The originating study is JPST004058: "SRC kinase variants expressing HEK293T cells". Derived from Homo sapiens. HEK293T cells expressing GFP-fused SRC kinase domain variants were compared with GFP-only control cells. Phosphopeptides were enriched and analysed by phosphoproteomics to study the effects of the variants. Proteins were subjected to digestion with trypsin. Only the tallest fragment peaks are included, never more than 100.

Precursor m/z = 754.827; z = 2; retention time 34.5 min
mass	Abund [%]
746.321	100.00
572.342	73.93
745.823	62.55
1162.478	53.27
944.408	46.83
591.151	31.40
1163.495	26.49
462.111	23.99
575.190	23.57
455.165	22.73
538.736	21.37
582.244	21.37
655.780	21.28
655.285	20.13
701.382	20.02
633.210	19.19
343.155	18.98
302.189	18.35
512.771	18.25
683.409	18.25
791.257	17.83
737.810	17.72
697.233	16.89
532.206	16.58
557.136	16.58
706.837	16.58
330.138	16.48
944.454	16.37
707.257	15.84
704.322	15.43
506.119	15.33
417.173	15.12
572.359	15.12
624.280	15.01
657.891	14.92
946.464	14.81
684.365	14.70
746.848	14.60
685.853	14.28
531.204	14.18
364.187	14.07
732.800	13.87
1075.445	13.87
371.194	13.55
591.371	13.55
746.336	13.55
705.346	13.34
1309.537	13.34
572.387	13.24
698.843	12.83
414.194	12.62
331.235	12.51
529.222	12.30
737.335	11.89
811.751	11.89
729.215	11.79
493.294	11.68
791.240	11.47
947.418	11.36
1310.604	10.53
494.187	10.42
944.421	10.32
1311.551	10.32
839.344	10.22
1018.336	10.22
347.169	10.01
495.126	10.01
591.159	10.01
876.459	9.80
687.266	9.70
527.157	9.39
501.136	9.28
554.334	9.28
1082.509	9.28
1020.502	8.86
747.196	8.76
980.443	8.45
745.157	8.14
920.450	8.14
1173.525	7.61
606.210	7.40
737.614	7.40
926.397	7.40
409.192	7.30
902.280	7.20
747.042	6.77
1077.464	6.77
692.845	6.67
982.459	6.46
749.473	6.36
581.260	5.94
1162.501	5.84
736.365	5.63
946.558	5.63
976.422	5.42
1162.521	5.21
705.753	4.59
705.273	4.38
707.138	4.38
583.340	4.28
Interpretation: QAFSMY[Phospho]EPGSALK (prob. 0.99)
PTMs: phosphorylation on Y6; Calculated monoisotopic mass: 1507.6418 Da; Matched intensity: 35%; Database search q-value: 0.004; Organism: Homo sapiens; Observed mass: 1507.639 Da; Residues the ladder does not order: Q1-A2, P8-S10, A11-K13
Fragment annotation: y3 331.235, y6 572.342, y7 701.382, y8 944.408, y9 1075.445, y10 1162.478, y11 1309.537, y11 2+ 655.285, b3 347.169, y6-H2O 554.334, y7-NH3 684.365, y8-H2O 926.397, y9-H2O 2+ 529.222, b3-NH3 330.138, b4-NH3 417.173, b6-NH3 791.240, prec-H2O 2+ 745.823, prec-NH3 2+ 746.321, internal-SMY[Phospho]E 591.151